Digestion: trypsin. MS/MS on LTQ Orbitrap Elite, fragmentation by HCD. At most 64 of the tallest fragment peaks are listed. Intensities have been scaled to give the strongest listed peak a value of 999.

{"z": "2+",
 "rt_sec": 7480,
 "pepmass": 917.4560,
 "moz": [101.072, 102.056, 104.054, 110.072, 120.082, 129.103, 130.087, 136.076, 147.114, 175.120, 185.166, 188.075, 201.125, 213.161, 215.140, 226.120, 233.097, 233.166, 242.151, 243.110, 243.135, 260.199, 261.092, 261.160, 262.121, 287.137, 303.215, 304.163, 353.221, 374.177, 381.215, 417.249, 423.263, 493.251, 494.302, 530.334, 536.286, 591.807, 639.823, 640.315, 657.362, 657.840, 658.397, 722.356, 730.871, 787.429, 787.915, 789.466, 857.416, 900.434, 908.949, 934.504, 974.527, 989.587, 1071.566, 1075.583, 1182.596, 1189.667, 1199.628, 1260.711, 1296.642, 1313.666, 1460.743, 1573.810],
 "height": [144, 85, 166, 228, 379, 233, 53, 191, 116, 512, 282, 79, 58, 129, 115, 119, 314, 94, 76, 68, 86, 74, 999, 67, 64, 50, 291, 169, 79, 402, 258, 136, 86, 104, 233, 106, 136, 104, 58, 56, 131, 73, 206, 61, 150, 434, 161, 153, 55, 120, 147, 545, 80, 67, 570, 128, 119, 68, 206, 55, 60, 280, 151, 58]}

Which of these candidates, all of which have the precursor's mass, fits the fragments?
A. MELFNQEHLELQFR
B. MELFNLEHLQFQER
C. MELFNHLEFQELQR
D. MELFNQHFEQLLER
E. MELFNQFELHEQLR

Which one? D, MELFNQHFEQLLER. b and y ions matched to peaks: 10 for A, 9 for B, 8 for C, 16 for D and 10 for E.

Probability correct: 99%
Identified fragments: imm Q 101.072, imm E 102.056, imm M 104.054, imm H 110.072, imm F 120.082, y1 175.120, internal EL-CO 215.140, a2 233.097, internal LF-CO 233.166, internal QL 242.151, internal NQ 243.110, internal EL 243.135, b2 261.092, internal LF 261.160, internal FN 262.121, y2-NH3 287.137, y2 304.163, b3 374.177, y3 417.249, y4 530.334, y8^2 536.286, y9-NH3^2 591.807, y5 658.397, y11-NH3^2 722.356, y11^2 730.871, y6 787.429, precursor-NH3^2 908.949, y7 934.504, y8 1071.566, y9-NH3 1182.596, y9 1199.628, y10-NH3 1296.642, y10 1313.666, y11 1460.743, y12 1573.810